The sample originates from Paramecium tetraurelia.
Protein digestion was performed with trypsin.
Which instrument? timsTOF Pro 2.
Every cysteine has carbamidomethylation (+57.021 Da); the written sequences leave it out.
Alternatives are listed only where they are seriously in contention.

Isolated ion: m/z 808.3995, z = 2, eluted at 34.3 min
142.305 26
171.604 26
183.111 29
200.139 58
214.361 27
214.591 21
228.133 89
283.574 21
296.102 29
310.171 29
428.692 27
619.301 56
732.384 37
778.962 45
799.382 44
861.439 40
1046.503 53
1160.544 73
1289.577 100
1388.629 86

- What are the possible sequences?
  QVVENGQELSVEER
ID confidence: 0.99

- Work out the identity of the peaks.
  y11 = 1289.577, b2 = 228.133, y10 = 1160.544, a2 = 200.139, y5 = 619.301, y9 = 1046.503, precursor-H2O²⁺ = 799.382, y6 = 732.384, b3-NH3 = 310.171

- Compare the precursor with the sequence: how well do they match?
  Error in ppm: -0.3 (calculated m/z 808.3997).

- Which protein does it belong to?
  Chromosome undetermined scaffold_26, whole genome shotgun sequence (GSPATT00003902001, A0CS65), residues 29 to 42.